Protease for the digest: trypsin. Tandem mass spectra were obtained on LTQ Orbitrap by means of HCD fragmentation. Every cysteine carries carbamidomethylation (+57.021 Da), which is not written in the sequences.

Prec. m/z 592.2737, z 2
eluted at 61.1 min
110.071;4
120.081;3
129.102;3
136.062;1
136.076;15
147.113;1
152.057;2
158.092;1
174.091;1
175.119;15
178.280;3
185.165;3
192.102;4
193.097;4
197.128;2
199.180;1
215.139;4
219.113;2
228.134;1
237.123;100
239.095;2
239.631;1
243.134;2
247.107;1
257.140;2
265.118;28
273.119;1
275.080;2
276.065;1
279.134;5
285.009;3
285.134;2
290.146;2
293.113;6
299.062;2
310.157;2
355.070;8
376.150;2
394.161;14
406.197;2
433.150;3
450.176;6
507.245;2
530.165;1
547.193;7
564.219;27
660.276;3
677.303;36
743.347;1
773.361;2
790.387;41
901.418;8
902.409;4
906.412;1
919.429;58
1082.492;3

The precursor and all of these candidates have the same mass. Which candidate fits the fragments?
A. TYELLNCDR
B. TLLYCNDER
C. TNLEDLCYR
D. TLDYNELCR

A
Totals of matched b and y ions: 11 for A, 3 for B, 2 for C and 3 for D.

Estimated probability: 0.99
Ion assignments: imm. Y = 136.076, y1-NH3 = 158.092, y1 = 175.119, EL-CO internal = 215.139, LN internal = 228.134, a2 = 237.123, EL internal = 243.134, b2-H2O = 247.107, b2 = 265.118, y2-NH3 = 273.119, NC internal = 275.080, CD internal = 276.065, y2 = 290.146, YE internal = 293.113, b3-H2O = 376.150, b3 = 394.161, YEL internal = 406.197, y3-NH3 = 433.150, y3 = 450.176, b4 = 507.245, y4-NH3 = 547.193, y4 = 564.219, y5-NH3 = 660.276, y5 = 677.303, y6-NH3 = 773.361, y6 = 790.387, y7-H2O = 901.418, y7-NH3 = 902.409, y7 = 919.429, y8 = 1082.492